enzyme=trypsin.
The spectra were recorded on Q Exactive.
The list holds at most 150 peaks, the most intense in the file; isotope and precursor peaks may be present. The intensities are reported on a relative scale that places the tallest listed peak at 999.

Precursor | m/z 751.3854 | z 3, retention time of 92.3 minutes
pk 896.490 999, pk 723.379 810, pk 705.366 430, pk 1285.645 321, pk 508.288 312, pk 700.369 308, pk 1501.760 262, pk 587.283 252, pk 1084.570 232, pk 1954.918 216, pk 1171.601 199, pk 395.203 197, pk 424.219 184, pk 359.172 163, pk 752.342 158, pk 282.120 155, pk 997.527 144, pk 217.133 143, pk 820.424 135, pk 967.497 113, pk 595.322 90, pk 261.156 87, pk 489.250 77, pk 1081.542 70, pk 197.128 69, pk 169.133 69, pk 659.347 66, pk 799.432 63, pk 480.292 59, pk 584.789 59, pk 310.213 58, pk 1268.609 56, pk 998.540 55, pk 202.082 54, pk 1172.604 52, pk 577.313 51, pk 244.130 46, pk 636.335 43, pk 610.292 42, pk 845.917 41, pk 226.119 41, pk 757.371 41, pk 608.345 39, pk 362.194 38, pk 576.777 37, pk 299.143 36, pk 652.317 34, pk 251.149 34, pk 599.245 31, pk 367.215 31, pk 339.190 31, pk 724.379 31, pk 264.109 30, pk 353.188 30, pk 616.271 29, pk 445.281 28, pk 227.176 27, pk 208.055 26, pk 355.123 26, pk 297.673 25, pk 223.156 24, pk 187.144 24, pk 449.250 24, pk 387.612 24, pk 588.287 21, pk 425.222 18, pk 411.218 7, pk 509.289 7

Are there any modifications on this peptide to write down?
No reportable modification.

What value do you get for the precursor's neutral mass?
Neutral mass: 2251.134 Da; formula: (m/z − 1.00728) × 3.

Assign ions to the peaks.
y2 +NK = 261.156, y3 +Y = 424.219, y4 +Y = 587.283, y5 +L = 700.369, y6 +V = 799.432, y7 +P = 896.490, y8 +T = 997.527, y9 +S = 1084.570, y10 +S = 1171.601, y11 +N = 1285.645, b3 +SGH = 282.120, b4 +L = 395.203, b5 +L = 508.288, b6 +S = 595.322, b7 +Q = 723.379, b7 2+ = 362.194, b8 +P = 820.424, b9 +F = 967.497, b10 +N = 1081.542, b11 2+ +S = 584.789, y2-NH3 = 244.130, y11-NH3 = 1268.609, b3-H2O = 264.109, b6-H2O = 577.313, b7-H2O = 705.366, b7-H2O 2+ = 353.188, a5 = 480.292, int(PV-CO) = 169.133, int(PV) = 197.128, int(NS) = 202.082, int(HL-CO) = 223.156, int(QP) = 226.119, int(LL) = 227.176, int(HL) = 251.149, int(PVL) = 310.213, int(PFN) = 359.172, y3 isotope = 425.222, b5 isotope = 509.289, y4 isotope = 588.287, b7 isotope = 724.379, y10 isotope = 1172.604

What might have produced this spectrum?
SGHLLSQPFNSSTPVLYYNK (firm, 99%)

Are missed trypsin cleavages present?
No missed cleavages.

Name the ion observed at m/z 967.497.
That's b9 at m/z 967.497, in other words the first 9 residues (SGHLLSQPF), charge 1+.

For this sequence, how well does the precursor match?
theoretical_mz=751.3831; error=+3.1 ppm.

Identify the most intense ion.
The annotation at m/z 896.490 is y7, which stands for the last 7 residues (PVLYYNK), charge 1+.